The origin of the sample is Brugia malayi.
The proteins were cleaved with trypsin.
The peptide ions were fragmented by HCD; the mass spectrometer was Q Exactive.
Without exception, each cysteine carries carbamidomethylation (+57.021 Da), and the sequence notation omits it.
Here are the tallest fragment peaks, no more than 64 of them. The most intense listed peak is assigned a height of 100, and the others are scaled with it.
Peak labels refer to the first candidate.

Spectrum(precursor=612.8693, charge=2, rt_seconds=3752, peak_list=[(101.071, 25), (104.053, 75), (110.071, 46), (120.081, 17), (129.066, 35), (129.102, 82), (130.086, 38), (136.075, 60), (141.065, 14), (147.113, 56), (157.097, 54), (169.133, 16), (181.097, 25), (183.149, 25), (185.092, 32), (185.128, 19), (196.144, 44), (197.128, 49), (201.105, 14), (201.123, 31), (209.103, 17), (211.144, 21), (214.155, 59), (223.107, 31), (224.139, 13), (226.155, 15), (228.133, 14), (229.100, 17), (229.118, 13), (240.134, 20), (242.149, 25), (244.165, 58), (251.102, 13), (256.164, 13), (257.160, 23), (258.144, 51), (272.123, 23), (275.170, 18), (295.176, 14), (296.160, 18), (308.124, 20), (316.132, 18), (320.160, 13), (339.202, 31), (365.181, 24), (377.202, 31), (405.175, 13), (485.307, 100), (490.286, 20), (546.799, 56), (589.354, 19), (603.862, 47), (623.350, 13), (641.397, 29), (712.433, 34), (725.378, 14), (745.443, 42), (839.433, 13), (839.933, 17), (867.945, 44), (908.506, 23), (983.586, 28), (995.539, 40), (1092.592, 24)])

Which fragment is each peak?
mz,ion
147.113,y1 +K
275.170,y2 +Q
485.307,y4 +PL
641.397,y6 +GV
712.433,y7 +A
983.586,y10 +ASL
242.149,b2 +QI
129.102,y1-H2O
130.086,y1-NH3
257.160,y2-H2O
258.144,y2-NH3
224.139,b2-H2O
295.176,b3-H2O
296.160,b3-NH3
623.350,b7-H2O
101.071,a1
214.155,a2
603.862,p-H2O(2+)
228.133,internal AGV
339.202,internal PLQ

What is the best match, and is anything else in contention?
1. QIASLAGVPLQK (confidence 0.99)
Apparently also in the isolation window: MPSYGVVLTEK, charge 2, m/z 612.32; its peaks: b2 229.100, b3 316.132, y3 377.202, y4 490.286, y5 589.354, y7 745.443, y8 908.506, y9 995.539, y10 1092.592